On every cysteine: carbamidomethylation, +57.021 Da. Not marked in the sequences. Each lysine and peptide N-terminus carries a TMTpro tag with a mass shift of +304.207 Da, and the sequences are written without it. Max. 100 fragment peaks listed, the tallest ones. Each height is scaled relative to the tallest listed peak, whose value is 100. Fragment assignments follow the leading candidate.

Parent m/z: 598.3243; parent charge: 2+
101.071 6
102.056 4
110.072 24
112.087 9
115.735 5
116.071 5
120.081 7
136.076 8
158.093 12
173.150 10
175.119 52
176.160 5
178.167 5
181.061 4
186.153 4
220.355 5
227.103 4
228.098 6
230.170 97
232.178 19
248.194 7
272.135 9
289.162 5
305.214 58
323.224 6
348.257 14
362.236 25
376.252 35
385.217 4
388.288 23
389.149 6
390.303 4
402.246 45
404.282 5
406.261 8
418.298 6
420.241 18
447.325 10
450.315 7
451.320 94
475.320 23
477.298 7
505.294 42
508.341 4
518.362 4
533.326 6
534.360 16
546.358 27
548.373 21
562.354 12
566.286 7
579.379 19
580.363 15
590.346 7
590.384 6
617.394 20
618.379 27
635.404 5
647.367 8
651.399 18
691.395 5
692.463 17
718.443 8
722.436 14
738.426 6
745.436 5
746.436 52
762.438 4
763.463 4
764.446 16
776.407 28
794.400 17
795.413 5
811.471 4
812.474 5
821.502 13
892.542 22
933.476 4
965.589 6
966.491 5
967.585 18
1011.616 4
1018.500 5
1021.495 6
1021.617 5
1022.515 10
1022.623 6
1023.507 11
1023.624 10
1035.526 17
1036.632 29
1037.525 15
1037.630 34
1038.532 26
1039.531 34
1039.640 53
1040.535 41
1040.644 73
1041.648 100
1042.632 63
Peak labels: 175.119 y1, 289.162 y2, 402.246 y3, 406.261 b1, 566.286 b2, 794.400 b4, 158.093 y1-NH3, 272.135 y2-NH3, 385.217 y3-NH3, 112.087 immonium R-NH3, 305.214 cleaved tag
Top hit: TCIDINR
Match probability: 90%
Molecular formula: C43[13C]7H87N13[15N]2O16S
Calculated mass: 1194.6351 Da
Error: -0.9 ppm
Matched intensity: 13%

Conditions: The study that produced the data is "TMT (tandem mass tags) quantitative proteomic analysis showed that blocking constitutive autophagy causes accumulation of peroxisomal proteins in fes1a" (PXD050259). The sample is from Arabidopsis thaliana. Recorded for this sample: material: seedlings; medium: MS solid medium. The protease used was trypsin. MS2 spectra: HCD, acquired on Q Exactive HF.